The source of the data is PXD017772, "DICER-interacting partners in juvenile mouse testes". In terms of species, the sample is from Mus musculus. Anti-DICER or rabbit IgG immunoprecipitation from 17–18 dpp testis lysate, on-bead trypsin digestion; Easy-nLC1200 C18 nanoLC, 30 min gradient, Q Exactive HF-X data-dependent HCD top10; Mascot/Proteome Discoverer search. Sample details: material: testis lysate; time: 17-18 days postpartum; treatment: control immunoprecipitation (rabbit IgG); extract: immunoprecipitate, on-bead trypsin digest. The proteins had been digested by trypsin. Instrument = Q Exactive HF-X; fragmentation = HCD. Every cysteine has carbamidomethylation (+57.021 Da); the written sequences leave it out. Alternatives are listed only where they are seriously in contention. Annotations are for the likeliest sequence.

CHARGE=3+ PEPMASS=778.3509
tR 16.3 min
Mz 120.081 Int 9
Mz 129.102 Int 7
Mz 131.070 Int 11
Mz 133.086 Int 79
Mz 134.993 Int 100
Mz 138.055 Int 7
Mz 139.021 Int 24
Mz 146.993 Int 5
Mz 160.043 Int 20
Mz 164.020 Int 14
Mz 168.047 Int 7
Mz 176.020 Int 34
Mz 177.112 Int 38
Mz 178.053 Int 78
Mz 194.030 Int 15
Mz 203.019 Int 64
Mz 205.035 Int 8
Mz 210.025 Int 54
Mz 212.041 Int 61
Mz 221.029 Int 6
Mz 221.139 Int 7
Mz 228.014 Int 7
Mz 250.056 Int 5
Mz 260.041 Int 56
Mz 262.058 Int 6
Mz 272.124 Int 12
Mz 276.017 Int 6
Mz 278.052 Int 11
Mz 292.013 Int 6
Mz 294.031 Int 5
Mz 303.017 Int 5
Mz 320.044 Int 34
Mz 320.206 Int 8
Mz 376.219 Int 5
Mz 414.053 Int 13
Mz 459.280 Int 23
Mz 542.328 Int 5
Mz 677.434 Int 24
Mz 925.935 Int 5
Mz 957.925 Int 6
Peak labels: no assignments
Top candidate: not identified